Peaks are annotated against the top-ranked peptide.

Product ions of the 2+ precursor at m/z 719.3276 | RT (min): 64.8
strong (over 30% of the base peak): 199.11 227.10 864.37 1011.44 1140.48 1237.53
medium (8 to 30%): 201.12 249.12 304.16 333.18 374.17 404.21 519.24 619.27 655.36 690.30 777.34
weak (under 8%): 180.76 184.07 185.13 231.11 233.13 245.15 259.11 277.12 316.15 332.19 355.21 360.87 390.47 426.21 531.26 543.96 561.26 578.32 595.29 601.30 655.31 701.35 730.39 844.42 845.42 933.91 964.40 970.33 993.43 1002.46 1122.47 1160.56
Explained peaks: y2 304.16, y4 561.26, y5 690.30, y6 777.34, y7 864.37, y8 1011.44, y9 1140.48, y10 1237.53, y10^2+ 619.27, b2 201.12, y8-H2O 993.43, y9-H2O 1122.47, int. PE-CO 199.11, int. PE 227.10, int. EF-CO 249.12, int. EF-H2O 259.11, int. EF 277.12, int. PEF 374.17
Putative peptide: TVPEFSSEQEER
Confidence: near certain, 99%
Also possible: none in contention
Formula: C60H92N16O25
Theoretical neutral mass: 1436.6420 Da
Error: -0.9 ppm
From protein: Helix-turn-helix protein, CopG family (CT0820, Q8KE70)
Organism: Chlorobaculum tepidum
Observed mass: 1436.641 Da
Order taken from the database: T1-V2, Q9-E10, E11-R12

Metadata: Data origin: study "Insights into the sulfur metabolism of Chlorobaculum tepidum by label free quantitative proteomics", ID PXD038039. Biological source: Chlorobaculum tepidum TLS. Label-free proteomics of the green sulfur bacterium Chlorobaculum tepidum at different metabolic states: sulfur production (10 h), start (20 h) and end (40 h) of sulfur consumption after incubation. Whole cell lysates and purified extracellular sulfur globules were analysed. Experimental condition: material: whole cell lysate; time: 40 hours post incubation. The proteins underwent trypsin digestion. Fragmentation = HCD.